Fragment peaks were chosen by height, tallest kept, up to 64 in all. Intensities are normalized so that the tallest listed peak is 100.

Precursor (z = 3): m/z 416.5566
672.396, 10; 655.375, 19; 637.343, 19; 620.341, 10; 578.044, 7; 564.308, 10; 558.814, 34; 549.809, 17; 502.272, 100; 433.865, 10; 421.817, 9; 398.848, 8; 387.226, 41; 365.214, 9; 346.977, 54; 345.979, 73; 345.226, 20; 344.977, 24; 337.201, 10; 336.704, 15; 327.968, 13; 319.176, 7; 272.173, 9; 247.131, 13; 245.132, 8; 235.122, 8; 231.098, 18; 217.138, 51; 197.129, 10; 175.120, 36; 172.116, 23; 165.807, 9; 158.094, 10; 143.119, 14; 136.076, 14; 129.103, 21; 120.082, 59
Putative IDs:
* MLTETPFRPR, probability 99%
Chemical formula: C55H90N16O15S
Mass error: -1.0 ppm
Share of listed intensity explained: 52%
Backbone bonds with an ion: 6 of 9
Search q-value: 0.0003
Precursor neutral mass: 1246.648 Da
Stretches of unproven order: T3-E4, P6-R8
Fragment annotation:
672.396, 10 (y5); 655.375, 19 (y5-NH3); 637.343, 19 (unassigned); 620.341, 10 (unassigned); 578.044, 7 (unassigned); 564.308, 10 (unassigned); 558.814, 34 (y9²⁺); 549.809, 17 (y9-H2O²⁺); 502.272, 100 (y8²⁺); 433.865, 10 (unassigned); 421.817, 9 (unassigned); 398.848, 8 (unassigned); 387.226, 41 (y6²⁺); 365.214, 9 (unassigned); 346.977, 54 (unassigned); 345.979, 73 (unassigned); 345.226, 20 (unassigned); 344.977, 24 (unassigned); 337.201, 10 (unassigned); 336.704, 15 (y5²⁺); 327.968, 13 (unassigned); 319.176, 7 (unassigned); 272.173, 9 (y2); 247.131, 13 (unassigned); 245.132, 8 (b2); 235.122, 8 (unassigned); 231.098, 18 (int(TE)); 217.138, 51 (a2); 197.129, 10 (unassigned); 175.120, 36 (y1); 172.116, 23 (unassigned); 165.807, 9 (unassigned); 158.094, 10 (y1-NH3); 143.119, 14 (unassigned); 136.076, 14 (unassigned); 129.103, 21 (unassigned); 120.082, 59 (imm F)

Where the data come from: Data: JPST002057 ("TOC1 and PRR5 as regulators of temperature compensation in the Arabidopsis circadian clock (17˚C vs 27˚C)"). Origin (species): Arabidopsis thaliana. Digested with trypsin. Recorded with HCD fragmentation (instrument: Orbitrap Exploris 480).